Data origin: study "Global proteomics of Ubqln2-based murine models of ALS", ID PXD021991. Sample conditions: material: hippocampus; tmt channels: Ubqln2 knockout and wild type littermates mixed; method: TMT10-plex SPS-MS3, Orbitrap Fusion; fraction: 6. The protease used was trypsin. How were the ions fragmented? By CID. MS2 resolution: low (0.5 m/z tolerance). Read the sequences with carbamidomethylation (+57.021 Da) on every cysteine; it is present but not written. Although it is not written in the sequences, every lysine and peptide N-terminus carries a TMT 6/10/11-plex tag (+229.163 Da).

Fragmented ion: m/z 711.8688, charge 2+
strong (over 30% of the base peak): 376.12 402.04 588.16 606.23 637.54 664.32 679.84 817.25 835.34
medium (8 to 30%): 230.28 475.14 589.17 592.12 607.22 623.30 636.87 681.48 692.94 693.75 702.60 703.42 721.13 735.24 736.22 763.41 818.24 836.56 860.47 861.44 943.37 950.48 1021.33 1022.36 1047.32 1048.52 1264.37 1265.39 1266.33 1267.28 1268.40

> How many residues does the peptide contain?
The peptide has 9 residues.

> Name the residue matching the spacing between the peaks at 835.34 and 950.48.
The spacing comes out at 115.14. That corresponds to aspartate (D), residue mass 115.03.

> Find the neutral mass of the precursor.
From (m/z − 1.00728) × 2 we get 1421.723 Da.

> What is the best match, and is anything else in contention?
GDADNDMVK
Est. probability: 99%

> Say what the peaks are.
376.12 = y1, 475.14 = y2, 606.23 = y3, 835.34 = y5, 950.48 = y6, 1021.33 = y7, 402.04 = b2, 588.16 = b4, 817.25 = b6, 1047.32 = b8, 702.60 = parent-H2O(2+), 589.17 = b4 M+1, 607.22 = y3 M+1, 818.24 = b6 M+1, 1022.36 = y7 M+1

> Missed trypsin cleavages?
No missed cleavages.

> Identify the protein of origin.
ATP-binding cassette sub-family A member 2 (ABCA2, Q9BZC7, Homo sapiens), residues 2043 to 2051; the same sequence is also encoded elsewhere (other genes: 1).

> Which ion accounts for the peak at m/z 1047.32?
Peak m/z 1047.32 -> b8: the first 8 residues (GDADNDMV), charge 1+.

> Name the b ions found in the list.
b2, b4, b6 and b8.